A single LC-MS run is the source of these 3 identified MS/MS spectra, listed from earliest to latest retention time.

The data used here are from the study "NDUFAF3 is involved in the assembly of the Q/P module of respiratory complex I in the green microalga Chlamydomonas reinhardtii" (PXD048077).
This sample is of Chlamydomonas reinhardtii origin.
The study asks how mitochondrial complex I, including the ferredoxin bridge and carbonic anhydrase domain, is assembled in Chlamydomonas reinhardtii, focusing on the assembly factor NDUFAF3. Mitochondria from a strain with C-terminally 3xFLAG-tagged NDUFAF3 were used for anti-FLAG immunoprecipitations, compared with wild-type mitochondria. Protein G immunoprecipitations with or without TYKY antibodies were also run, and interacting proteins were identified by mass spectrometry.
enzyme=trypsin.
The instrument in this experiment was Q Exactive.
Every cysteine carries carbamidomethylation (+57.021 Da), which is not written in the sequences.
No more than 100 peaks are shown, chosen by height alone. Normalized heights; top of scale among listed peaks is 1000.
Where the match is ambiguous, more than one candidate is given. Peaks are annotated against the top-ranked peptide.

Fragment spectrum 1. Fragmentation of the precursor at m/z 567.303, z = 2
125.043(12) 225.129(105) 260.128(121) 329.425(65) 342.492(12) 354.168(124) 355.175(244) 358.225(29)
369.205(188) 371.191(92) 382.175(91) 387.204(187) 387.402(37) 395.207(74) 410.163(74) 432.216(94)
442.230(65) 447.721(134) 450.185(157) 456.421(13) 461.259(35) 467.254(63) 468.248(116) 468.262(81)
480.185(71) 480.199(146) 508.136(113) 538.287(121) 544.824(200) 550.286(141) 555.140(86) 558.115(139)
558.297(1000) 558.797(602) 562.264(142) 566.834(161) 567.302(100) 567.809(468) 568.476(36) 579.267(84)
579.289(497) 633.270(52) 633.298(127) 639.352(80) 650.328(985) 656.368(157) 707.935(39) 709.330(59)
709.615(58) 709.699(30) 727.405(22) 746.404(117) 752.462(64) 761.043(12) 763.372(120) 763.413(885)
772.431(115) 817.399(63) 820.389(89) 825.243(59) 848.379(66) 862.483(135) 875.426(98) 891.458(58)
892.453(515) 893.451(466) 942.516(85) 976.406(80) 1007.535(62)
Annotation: 432.22 is y3 +QER, 579.29 is y4 +F, 650.33 is y5 +A, 763.41 is y6 +L, 892.45 is y7 +E, 371.19 is b3 +QIE, 562.26 is y4-NH3, 633.30 is y5-NH3, 875.43 is y7-NH3, 354.17 is b3-NH3, 467.25 is b4-NH3, 538.29 is b5-NH3, 558.30 is precursor-H2O^2, 567.30 is precursor^2, 558.80 is precursor-H2O^2 M+1, 893.45 is y7 M+1
Best match: QIELAFQER
P(correct): 99%
Other candidates: nothing close
PTMs: none
Bond coverage: 5 of 8
Protein: ABC transporter domain-containing protein (CHLRE_15g637761v5, A0A2K3CWL4)

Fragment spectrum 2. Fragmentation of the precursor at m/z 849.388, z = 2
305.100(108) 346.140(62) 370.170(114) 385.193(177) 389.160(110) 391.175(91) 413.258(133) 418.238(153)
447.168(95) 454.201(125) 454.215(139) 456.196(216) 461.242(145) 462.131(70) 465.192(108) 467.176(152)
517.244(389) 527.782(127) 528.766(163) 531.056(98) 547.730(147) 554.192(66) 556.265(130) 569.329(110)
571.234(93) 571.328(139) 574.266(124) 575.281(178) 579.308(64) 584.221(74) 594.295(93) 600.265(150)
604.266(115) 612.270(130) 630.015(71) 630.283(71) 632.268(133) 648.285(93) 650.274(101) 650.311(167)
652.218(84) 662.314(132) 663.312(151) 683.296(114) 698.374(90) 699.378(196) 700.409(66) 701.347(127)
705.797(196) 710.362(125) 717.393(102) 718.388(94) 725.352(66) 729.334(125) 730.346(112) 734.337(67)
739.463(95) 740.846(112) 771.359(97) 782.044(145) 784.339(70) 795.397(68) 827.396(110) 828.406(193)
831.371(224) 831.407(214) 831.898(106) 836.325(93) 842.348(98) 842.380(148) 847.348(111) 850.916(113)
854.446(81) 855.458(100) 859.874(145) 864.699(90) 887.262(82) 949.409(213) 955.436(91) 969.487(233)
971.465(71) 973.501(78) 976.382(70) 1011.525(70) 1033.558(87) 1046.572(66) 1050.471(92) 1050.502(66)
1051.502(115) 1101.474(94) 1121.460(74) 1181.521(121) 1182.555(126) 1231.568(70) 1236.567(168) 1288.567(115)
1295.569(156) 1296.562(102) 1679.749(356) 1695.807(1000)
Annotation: 461.24 is y4, 575.28 is y5 +N, 662.31 is y6 +S, 1050.50 is y10, 1181.52 is y11 +M, 1295.57 is y12 +N, 517.24 is b5, 648.29 is b6 +M, 828.41 is y8-H2O, 385.19 is b4-H2O, 630.28 is b6-H2O, 1288.57 is b13-CH4SO, 1296.56 is y12 M+1
Best match: AMSLNMGM(+15.99)LASNDQAK
P(correct): 90%
Other candidates: nothing close
PTMs: oxidation on M8
Bond coverage: 6 of 15
Protein: Mitochondrial substrate carrier protein (CHLRE_16g672650v5, A0A2K3CVN0)

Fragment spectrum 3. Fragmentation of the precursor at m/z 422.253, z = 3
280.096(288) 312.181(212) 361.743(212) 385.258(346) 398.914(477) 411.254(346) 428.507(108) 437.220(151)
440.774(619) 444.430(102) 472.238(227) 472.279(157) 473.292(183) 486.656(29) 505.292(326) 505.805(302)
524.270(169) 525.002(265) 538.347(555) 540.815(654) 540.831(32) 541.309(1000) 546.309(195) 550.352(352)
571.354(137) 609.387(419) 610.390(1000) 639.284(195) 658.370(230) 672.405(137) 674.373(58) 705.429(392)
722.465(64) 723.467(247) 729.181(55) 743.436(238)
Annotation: 312.18 is y2 +HR, 538.35 is y4 +II, 609.39 is y5 +A, 722.47 is y6 +L, 361.74 is y6^2, 440.77 is y8^2 +SA, 505.29 is y9^2 +E, 540.82 is y10^2 +A, 472.24 is b5, 705.43 is y6-NH3
Best match: ALAESALAIIHR
P(correct): 99%
Other candidates: nothing close
PTMs: none
Bond coverage: 8 of 11
Protein: Acyl-CoA dehydrogenase (CHLRE_16g675850v5, A0A2K3CVE5)